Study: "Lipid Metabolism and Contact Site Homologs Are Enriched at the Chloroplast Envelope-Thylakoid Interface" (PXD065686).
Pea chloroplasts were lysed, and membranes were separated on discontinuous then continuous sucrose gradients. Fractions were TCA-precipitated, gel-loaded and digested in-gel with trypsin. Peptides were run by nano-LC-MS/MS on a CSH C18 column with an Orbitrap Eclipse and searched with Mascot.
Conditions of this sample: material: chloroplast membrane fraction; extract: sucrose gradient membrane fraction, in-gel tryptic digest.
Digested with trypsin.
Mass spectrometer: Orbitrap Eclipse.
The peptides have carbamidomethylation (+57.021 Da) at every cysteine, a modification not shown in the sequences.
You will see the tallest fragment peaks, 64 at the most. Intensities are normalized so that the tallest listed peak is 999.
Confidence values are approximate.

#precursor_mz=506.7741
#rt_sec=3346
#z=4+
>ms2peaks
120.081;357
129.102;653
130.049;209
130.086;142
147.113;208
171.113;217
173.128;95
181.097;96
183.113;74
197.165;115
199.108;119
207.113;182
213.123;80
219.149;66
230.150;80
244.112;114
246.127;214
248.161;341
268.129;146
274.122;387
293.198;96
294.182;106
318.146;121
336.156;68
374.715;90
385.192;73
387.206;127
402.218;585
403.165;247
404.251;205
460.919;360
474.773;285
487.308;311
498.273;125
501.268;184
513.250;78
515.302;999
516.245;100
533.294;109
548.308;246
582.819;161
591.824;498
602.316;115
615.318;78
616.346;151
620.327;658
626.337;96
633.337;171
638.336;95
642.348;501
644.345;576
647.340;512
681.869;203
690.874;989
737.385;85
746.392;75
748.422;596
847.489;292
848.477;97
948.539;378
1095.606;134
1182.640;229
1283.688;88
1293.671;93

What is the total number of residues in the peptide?
The peptide has 18 residues.

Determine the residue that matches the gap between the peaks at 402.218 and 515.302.
The spacing comes out at 113.084. That corresponds to leucine or isoleucine (L/I), residue mass 113.084.

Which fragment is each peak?
120.081: imm F, 129.102: y1-H2O, 130.086: y1-NH3, 147.113: y1, 171.113: int PT-CO, 181.097: int PT-H2O, 199.108: int PT, 230.150: y2-H2O, 246.127: int LC-CO, 248.161: y2, 274.122: int LC, 318.146: int TSF-H2O, 336.156: int TSF, 374.715: y7^2, 385.192: b3-NH3, 387.206: int LCL, 402.218: b3, 403.165: int CLE, 404.251: y4, 460.919: y13^3, 474.773: y9^2, 487.308: a4, 498.273: b4-NH3, 515.302: b4, 533.294: y5, 548.308: y10^2, 582.819: y11-H2O^2, 591.824: y11^2, 602.316: y6-H2O, 616.346: a5, 620.327: y6, 626.337: b5-H2O, 633.337: y12-H2O^2, 642.348: y12^2, 644.345: b5, 681.869: y13-H2O^2, 690.874: y13^2, 746.392: b13^2, 748.422: y7, 847.489: y8, 948.539: y9, 1095.606: y10, 1182.640: y11, 1283.688: y12

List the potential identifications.
KLCLEPTSFTVKSEGVTK, probability 99%

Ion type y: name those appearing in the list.
y1, y2, y4, y5, y6, y7, y8, y9, y10, y11, y12 and y13.

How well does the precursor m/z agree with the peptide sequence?
Calculated m/z: 506.7738; error: +0.6 ppm.

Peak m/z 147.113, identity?
At m/z 147.113: y1, corresponding to the last residue (K), charge 1+.

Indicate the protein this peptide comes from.
Oxygen-evolving enhancer protein 1, chloroplastic (PSBO, P14226, Pisum sativum), residues 131 to 148 (shared; other genes: 1).